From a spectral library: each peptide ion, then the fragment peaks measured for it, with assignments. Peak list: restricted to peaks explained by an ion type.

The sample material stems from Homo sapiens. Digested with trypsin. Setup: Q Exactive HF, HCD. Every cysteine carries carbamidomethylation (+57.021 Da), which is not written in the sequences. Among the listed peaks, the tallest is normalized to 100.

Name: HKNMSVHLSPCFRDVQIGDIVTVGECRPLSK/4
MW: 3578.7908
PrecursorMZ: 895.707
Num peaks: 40
248.150 8 b2-18
266.160 29 b2
380.713 8 y6^2
417.705 12 b7^2
444.283 8 y4
473.744 8 y8^2
474.248 17 b8^2
517.767 11 b9^2
523.277 15 y9^2
573.797 23 y10^2
623.334 14 y11^2
697.345 8 b6
741.362 64 b19^3
760.416 12 y6
779.055 17 b20^3
779.390 34 b20^3 13C
812.076 9 b21^3
812.406 21 b21^3 13C
834.406 7 b7
861.437 11 y30^4
861.690 13 y30^4 13C
889.450 18 y7
891.455 24 precursor-17^4
891.703 23 precursor-17^4 13C
946.477 100 y8
968.968 13 b16^2
1023.851 9 y27^3
1045.546 34 y9
1103.020 11 b19-17^2
1111.540 73 b19^2
1146.592 71 y10
1168.087 35 b20^2
1217.610 11 b21^2
1218.113 23 b21^2 13C
1245.677 25 y11
1259.128 17 b22-18^2
1273.648 8 y22^2
1309.140 8 b23-17^2
1317.145 12 y23^2
1317.684 22 b23^2
ID confidence: 99%

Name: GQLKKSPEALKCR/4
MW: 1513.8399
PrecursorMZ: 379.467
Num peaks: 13
158.093 24 a2
169.062 32 b2-17
175.119 100 y1
186.089 41 b2
291.826 25 y7^3
335.152 34 y2
437.233 70 y7^2
443.931 27 y11^3
463.242 28 y3
480.751 30 y8^2
558.316 48 y4-18
647.376 25 y5
776.408 14 y6
ID confidence: 99%